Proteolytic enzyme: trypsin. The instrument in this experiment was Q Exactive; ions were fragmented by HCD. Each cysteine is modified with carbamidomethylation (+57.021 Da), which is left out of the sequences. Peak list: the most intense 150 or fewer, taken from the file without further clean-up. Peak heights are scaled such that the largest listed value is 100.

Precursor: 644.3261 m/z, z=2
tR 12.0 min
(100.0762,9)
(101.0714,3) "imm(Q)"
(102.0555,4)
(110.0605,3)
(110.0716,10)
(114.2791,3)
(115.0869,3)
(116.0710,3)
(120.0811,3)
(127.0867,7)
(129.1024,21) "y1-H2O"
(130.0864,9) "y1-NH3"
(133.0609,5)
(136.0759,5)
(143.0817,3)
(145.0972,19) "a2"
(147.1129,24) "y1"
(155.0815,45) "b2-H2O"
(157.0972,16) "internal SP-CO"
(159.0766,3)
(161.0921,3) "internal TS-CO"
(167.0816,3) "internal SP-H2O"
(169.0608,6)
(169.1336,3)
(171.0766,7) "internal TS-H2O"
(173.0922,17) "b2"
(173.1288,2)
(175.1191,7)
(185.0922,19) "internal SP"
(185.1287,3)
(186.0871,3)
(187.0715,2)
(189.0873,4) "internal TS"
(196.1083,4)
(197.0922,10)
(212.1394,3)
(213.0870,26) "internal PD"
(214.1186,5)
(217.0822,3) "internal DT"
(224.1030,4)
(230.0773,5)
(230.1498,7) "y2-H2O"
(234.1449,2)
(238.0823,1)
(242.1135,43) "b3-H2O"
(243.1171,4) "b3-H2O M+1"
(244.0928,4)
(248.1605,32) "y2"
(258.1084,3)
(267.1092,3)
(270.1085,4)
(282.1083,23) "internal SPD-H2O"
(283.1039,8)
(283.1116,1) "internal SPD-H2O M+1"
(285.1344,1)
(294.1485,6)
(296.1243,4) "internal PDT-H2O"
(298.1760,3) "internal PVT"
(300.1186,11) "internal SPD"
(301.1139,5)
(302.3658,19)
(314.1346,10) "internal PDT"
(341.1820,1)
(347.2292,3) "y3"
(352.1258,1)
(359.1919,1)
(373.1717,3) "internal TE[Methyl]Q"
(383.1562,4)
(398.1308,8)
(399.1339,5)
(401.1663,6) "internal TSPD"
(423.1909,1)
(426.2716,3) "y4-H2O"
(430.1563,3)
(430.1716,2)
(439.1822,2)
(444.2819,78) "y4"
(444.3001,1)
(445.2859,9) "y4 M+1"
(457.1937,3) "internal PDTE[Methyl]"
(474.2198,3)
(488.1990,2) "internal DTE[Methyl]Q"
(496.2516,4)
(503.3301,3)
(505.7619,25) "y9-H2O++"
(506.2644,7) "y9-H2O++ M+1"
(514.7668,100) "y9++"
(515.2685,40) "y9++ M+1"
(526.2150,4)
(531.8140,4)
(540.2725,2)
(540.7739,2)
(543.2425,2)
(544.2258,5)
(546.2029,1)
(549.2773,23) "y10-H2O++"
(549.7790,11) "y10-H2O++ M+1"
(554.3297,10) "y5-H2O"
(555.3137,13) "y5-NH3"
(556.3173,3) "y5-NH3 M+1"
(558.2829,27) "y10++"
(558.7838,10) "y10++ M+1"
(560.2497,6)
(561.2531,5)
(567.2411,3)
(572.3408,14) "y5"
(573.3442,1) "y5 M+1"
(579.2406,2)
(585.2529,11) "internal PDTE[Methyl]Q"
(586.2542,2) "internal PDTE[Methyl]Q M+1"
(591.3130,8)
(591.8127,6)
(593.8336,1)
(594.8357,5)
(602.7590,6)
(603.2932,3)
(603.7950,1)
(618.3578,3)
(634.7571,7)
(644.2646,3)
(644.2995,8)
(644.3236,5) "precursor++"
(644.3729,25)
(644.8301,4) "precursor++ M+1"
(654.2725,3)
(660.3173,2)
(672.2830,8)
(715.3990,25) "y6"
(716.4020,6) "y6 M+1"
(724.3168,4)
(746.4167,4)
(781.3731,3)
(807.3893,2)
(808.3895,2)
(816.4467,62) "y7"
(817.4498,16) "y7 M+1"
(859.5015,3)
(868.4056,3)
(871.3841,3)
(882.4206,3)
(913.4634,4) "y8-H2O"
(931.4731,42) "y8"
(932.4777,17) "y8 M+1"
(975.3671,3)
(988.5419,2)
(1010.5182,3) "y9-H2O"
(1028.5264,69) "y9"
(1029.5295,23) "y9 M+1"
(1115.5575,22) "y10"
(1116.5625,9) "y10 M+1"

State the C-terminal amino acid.
Lysine, i.e. K.

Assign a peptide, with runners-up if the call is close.
ATSPDTE[Methyl]QPVTK 90%

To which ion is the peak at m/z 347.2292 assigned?
The ion y3 accounts for m/z 347.2292: the last 3 residues (VTK), charge 1+.

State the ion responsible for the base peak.
It is y9++ at m/z 514.7668: the last 9 residues (PDTEQPVTK), charge 2+.

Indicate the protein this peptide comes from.
Coiled-coil-containing protein (legC6, Q5ZV52), residues 508 to 519.